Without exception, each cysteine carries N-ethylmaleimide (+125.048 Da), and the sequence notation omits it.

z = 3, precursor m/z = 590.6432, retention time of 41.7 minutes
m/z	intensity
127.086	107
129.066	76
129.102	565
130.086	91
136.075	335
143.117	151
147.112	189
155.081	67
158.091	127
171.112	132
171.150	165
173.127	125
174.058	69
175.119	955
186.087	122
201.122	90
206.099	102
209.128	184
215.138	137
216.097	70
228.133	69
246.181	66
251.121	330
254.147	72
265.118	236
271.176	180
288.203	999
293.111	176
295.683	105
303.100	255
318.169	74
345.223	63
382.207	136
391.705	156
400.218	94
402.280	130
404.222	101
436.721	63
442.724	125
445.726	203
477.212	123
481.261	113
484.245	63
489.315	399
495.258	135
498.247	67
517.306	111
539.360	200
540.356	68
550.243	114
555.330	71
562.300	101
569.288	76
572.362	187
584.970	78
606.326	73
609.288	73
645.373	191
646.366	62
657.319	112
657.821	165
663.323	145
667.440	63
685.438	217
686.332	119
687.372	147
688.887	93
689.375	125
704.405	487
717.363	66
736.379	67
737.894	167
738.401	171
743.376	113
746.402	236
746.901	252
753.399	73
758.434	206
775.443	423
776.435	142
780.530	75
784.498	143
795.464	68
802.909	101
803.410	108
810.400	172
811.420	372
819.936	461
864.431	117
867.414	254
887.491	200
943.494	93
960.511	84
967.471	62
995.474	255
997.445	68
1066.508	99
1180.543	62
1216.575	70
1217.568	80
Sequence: MFDRIFGQANTSVKR
ID confidence: 0.99
PTMs: none; Formula: C77H124N24O22S; Calculated monoisotopic mass: 1768.9043 Da; Explained intensity: 38%; Source protein: Long-chain-fatty-acid--CoA ligase 1 (Acsl1, P18163); Protein positions: 374-388; Taxon: Rattus norvegicus; Order not fixed by the main ion series: V13-K14
Peak annotations: 158.091 is y1-NH3, 175.119 is y1, 251.121 is a2, 295.683 is y5++, 402.280 is y3, 489.315 is y4, 498.247 is b8++, 550.243 is b4, 584.970 is p-NH3+++, 663.323 is b5, 687.372 is y6-NH3, 688.887 is y12++, 704.405 is y6, 737.894 is y13-NH3++, 738.401 is y13-NH3++ isotope, 746.402 is y13++, 746.901 is y13++ isotope, 775.443 is y7, 810.400 is b6, 811.420 is y14-NH3++, 819.936 is y14++, 867.414 is b7, 943.494 is y9-NH3, 960.511 is y9, 995.474 is b8, 1066.508 is b9, 1180.543 is b10

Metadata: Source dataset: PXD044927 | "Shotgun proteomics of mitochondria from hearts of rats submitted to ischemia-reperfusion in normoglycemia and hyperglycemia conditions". The sample derives from Rattus norvegicus. Recorded for this sample: material: cardiac mitochondria; treatment: ex vivo ischemia-reperfusion; medium: hyperglycemic Krebs-Henseleit buffer. Enzyme: trypsin. The measurements were made on Q Exactive HF.